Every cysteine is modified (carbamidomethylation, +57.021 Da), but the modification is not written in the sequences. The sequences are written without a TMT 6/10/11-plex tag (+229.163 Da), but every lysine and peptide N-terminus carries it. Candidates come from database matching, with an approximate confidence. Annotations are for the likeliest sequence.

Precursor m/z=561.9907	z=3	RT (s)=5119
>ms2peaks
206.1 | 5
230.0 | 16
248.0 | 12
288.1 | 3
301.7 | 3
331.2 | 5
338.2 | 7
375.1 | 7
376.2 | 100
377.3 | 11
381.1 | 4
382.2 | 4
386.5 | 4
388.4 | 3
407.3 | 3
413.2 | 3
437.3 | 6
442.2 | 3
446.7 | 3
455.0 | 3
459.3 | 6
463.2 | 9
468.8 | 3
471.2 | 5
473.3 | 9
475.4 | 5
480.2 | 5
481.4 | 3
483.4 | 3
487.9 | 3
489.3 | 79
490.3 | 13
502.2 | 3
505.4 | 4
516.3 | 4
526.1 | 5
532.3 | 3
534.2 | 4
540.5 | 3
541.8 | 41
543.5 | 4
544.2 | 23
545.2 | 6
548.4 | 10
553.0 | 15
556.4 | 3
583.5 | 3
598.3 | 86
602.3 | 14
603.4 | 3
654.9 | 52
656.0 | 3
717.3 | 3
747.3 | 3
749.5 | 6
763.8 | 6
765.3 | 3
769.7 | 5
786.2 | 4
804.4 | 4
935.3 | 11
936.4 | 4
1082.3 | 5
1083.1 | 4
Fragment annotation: y1 (376.2); y2 (489.3); y3 (602.3); y4 (749.5); b4 (717.3); b5 (804.4); b6 (935.3); b7 (1082.3); b7²⁺ (541.8); b9²⁺ (654.9); b8²⁺ or y8²⁺ (598.3); y1+i (377.3); y3+i (603.4); b6+i (936.4)
Rank 1: MENLSMFLIK (prob. 0.99)
Mods: only the fixed ones
Formula: C71[13C]8H132N14[15N]2O19S2
Theoretical neutral mass: 1682.9505 Da
Mass error: -0.1 ppm
Bond coverage: 6 of 9
Protein match: Protein TANC2 (TANC2, Q9HCD6)
Protein positions: 745-754
Order not fixed by the main ion series: M1-L4

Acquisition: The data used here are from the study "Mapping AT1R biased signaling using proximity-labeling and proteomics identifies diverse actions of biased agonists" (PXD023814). Taxonomy: Homo sapiens. Peptides were generated by digestion with trypsin. The fragments were produced by CID. The fragment scans are low resolution (about ±0.5 m/z).